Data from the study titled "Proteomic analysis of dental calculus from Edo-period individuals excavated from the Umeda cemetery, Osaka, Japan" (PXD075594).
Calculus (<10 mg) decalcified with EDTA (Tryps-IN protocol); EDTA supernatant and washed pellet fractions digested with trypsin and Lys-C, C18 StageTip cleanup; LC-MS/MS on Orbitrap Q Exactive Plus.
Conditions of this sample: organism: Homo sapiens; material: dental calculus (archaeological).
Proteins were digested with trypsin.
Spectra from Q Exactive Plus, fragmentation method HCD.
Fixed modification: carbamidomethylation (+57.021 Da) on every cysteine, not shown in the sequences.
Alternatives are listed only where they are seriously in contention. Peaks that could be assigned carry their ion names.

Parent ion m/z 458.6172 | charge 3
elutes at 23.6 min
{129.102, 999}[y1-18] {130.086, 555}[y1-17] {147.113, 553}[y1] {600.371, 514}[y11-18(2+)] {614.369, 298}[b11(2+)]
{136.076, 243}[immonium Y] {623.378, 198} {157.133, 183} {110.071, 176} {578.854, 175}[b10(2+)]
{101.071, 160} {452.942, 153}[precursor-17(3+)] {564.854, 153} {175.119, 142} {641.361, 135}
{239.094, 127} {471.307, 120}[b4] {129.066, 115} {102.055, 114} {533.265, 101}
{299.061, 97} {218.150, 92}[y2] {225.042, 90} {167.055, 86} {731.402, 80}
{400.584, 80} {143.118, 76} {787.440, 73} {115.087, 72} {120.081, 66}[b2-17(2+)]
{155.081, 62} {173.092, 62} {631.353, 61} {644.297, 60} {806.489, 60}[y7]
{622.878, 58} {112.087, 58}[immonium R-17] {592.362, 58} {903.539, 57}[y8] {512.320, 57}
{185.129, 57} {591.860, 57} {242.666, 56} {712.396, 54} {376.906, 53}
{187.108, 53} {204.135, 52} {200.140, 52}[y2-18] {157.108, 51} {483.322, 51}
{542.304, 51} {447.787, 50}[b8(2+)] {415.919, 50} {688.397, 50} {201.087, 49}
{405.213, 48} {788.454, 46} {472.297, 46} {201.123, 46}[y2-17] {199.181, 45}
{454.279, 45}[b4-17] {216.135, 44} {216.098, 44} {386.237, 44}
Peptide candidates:
* RVSKPGLRVYAK (prob. 0.90)
Mods: none; Formula: C62H108N20O15; Calculated mass: 1372.8303 Da; Matched intensity: 53%; Bond coverage: 5 of 11; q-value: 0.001; Neutral mass: 1372.830 Da; Residues the ladder does not order: R1-K4, G6-R8, V9-Y10